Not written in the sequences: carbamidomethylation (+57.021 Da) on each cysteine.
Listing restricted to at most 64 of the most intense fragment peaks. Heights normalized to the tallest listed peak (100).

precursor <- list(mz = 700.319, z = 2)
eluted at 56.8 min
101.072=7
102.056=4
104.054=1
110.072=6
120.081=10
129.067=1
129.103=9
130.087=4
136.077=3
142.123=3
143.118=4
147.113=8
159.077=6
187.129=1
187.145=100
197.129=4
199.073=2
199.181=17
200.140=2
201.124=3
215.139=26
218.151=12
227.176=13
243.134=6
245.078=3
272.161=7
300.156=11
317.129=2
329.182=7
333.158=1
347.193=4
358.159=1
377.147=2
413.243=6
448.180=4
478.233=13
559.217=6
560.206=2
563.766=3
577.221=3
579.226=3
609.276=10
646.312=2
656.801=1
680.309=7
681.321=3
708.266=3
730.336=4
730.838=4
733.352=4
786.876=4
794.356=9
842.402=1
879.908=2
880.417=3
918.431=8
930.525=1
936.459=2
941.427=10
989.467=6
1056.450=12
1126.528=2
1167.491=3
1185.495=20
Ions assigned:
102.056,immonium E
104.054,immonium M
120.081,immonium F
129.103,y_1-18
130.087,y_1-17
147.113,y_1
187.145,a_2
197.129,b_2-18
200.140,y_2-18
201.124,y_2-17
215.139,b_2
218.151,y_2
243.134,int(LE)
245.078,int(ED)
317.129,int(NAM)
329.182,y_3-18
333.158,int(FNA)
347.193,y_3
358.159,int(LED)
377.147,int(DFN)
478.233,y_4
609.276,y_5
680.309,y_6
794.356,y_7
941.427,y_8
1056.450,y_9
1167.491,y_10-18
1185.495,y_10
Sequence: TLEDFNAMMEAK
Certainty: 99%
Mods: none
Calculated monoisotopic mass: 1398.6159 Da
Bonds covered: 10 of 11
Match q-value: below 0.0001
Protein: Trehalase (Treh, Q9W2M2)
Protein positions: 91-102
Order not shown by the fragments: T1-L2

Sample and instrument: This one is from Drosophila melanogaster. Protein cleavage by trypsin. Fragmentation: HCD; instrument: Q Exactive HF.